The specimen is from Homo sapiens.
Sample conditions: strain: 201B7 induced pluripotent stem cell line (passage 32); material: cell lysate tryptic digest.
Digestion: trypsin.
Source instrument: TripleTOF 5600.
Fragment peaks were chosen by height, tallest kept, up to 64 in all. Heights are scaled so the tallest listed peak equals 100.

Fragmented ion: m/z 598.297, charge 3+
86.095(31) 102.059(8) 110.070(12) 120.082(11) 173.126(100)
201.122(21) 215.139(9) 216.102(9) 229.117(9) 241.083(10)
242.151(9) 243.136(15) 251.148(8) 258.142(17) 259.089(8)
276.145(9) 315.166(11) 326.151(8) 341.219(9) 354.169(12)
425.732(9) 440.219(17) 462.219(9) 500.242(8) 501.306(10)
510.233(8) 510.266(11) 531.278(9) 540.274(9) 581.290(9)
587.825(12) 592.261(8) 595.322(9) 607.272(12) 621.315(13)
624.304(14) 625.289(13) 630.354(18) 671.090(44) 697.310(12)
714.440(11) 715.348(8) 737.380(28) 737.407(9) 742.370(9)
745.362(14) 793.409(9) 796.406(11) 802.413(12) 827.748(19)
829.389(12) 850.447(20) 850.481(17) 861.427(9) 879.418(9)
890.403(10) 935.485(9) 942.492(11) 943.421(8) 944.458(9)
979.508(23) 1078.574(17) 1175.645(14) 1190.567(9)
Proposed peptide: EELQSQVELLNSFEK [0.99]
PTMs: none
Molecular formula: C78H125N19O29
Share of listed intensity explained: 31%
Bond coverage: 8 of 14
From protein: Tripeptidyl-peptidase 2 (TPP2, P29144)
Residues: 172-186
Peak labels: 86.095: L/I immonium | 737.380: y6 | 979.508: y8 | 258.142: y2-H2O | 850.481: y7 | 1078.574: y9 | 624.304: y5 | 354.169: b3-H2O | 607.272: y5-NH3 | 697.310: b6-H2O | 510.266: y4 | 315.166: internal SQV | 120.082: F immonium | 241.083: b2-H2O | 531.278: y9-NH3 2+ | 425.732: y7 2+ | 341.219: internal LLN | 259.089: b2 | 500.242: b4 | 943.421: b8